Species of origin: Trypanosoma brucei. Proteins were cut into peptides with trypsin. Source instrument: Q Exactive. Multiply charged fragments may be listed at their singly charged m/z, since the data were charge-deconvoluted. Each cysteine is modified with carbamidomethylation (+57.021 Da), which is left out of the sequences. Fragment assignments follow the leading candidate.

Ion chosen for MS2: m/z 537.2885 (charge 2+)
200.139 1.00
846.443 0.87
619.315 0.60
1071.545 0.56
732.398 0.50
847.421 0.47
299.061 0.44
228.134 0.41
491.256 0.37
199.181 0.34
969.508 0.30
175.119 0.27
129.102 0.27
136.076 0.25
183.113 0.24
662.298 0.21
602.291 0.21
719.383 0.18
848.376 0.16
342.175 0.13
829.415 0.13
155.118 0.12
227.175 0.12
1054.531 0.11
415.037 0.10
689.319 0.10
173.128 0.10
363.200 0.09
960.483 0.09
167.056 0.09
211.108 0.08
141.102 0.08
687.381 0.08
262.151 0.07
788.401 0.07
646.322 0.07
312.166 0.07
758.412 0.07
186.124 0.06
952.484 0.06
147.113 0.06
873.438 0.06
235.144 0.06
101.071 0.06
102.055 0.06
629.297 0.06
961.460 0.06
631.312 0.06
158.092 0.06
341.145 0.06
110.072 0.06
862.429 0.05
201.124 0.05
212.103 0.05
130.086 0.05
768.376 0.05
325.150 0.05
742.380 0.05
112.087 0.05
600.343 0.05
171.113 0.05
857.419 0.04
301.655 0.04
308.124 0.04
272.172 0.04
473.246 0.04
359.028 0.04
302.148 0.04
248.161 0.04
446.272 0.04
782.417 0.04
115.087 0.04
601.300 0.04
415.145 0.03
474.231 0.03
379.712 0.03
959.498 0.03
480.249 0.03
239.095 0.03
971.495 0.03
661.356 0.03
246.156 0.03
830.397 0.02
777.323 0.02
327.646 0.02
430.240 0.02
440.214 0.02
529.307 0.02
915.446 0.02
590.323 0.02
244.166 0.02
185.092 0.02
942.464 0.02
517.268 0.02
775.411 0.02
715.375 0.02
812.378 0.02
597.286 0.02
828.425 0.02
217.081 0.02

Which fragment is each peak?
y1 175.119, y2 262.151, y3 363.200, y4 491.256, y5 619.315, y6 732.398, y7 846.443, b2 228.134, b3 342.175, y1-NH3 158.092, y4-H2O 473.246, y4-NH3 474.231, y5-H2O 601.300, y5-NH3 602.291, y6-NH3 715.375, y7-H2O 828.425, y7-NH3 829.415, b2-NH3 211.108, b3-NH3 325.150, a2 200.139, imm. Q 101.071, imm. R-NH3 112.087

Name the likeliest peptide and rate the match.
NLNLQQTSR
Posterior probability: 0.99

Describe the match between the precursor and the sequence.
The mass error is -0.1 ppm, as the calculated m/z is 537.2885.

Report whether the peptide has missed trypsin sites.
It has none.

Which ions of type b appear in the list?
b2 and b3.